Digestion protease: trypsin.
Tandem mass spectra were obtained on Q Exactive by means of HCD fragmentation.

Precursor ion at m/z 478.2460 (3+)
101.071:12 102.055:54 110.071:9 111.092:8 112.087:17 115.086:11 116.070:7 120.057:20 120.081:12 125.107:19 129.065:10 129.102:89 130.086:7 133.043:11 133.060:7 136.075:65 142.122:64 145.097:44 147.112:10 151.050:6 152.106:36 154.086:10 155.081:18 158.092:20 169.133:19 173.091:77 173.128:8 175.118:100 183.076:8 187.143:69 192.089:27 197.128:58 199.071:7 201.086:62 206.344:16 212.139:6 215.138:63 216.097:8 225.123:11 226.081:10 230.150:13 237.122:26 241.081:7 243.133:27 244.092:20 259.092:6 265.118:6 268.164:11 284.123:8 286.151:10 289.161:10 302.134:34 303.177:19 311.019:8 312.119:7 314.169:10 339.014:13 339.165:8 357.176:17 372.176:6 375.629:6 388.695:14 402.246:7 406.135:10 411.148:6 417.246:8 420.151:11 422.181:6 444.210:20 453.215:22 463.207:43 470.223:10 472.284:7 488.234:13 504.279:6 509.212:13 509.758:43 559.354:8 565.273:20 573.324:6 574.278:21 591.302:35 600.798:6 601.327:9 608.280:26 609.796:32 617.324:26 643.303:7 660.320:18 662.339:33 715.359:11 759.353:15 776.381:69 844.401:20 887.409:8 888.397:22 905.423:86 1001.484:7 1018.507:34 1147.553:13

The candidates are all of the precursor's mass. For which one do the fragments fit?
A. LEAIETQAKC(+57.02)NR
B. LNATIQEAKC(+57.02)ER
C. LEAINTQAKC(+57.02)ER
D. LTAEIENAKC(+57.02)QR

(D)
Counting the matched b and y ions gives 7 for A, 2 for B, 4 for C and 16 for D.

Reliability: firm, 99%
Peaks accounted for: {"y1": 175.118, "y2": 303.177, "y3": 463.207, "y4": 591.302, "y5": 662.339, "y6": 776.381, "y6²⁺": 388.695, "y7": 905.423, "y7²⁺": 453.215, "y8": 1018.507, "y8²⁺": 509.758, "y9": 1147.553, "y9²⁺": 574.278, "y10²⁺": 609.796, "y11²⁺": 660.320, "b2": 215.138, "y1-NH3": 158.092, "y2-NH3": 286.151, "y6-NH3": 759.353, "y7-H2O": 887.409, "y7-NH3": 888.397, "y7-H2O²⁺": 444.210, "y8-NH3": 1001.484, "y9-H2O²⁺": 565.273, "b2-H2O": 197.128, "b3-H2O": 268.164, "a2": 187.143, "int. TA-CO": 145.097, "int. TA-H2O": 155.081, "int. TA": 173.091, "int. AE-H2O": 183.076, "int. AE": 201.086, "int. EN-CO": 216.097, "int. EI-H2O": 225.123, "int. EN-H2O": 226.081, "int. EI": 243.133, "int. EN": 244.092, "int. TAE-H2O": 284.123, "int. TAE": 302.134, "int. AEI": 314.169, "int. IEN-H2O": 339.165, "int. IEN": 357.176, "int. EIE": 372.176, "imm Q": 101.071, "imm E": 102.055, "imm R-NH3": 112.087, "imm C(cam)": 133.043}